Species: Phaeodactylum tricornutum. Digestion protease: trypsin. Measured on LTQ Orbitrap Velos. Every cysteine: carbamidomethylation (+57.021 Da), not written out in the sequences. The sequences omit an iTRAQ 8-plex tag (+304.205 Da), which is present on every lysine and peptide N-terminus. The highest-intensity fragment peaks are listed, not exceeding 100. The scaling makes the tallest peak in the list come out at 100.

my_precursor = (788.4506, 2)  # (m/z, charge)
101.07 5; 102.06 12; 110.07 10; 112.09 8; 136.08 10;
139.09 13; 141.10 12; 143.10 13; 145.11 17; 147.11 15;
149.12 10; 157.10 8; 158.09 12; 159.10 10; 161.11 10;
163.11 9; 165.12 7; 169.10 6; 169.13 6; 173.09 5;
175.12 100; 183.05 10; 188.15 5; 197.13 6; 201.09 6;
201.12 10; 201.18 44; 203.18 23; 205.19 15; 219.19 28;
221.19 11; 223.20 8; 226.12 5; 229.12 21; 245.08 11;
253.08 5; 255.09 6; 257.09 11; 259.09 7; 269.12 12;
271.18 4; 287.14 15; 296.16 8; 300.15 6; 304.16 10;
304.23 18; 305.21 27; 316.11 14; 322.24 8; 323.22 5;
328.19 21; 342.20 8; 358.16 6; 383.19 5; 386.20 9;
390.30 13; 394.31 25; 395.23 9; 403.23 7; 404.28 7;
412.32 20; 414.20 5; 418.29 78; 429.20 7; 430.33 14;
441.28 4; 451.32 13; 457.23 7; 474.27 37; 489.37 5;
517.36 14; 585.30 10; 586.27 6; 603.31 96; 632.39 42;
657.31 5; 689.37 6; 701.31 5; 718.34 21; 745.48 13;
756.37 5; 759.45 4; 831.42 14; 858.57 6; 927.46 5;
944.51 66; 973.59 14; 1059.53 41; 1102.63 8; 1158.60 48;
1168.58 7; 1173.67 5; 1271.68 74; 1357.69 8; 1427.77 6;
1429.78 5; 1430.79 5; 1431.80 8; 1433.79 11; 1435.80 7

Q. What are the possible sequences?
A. LVDLLDEAVER
Chance of being right: 99%

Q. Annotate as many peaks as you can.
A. immonium E (102.06) | immonium R-NH3 (112.09) | y1-NH3 (158.09) | internal-EA-CO (173.09) | y1 (175.12) | internal-EA (201.09) | internal-DL-CO (201.12) | internal-DL (229.12) | internal-DE (245.08) | y2-NH3 (287.14) | internal-EAV (300.15) | y2 (304.16) | internal-DEA (316.11) | internal-VDL (328.19) | internal-DLL (342.20) | internal-LDE (358.16) | y3-NH3 (386.20) | a1 (390.30) | y3 (403.23) | b1 (418.29) | internal-LDEA (429.20) | y4 (474.27) | a2 (489.37) | b2 (517.36) | y5-H2O (585.30) | y5 (603.31) | b3 (632.39) | y6-NH3 (701.31) | y6 (718.34) | b4 (745.48) | y7 (831.42) | b5 (858.57) | y8 (944.51) | b6 (973.59) | y9 (1059.53) | b7 (1102.63) | y10 (1158.60) | b8 (1173.67)

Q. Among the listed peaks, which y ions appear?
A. y1, y2, y3, y4, y5, y6, y7, y8, y9 and y10.

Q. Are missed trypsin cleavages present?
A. Zero missed sites.

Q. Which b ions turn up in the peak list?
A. b1, b2, b3, b4, b5, b6, b7 and b8.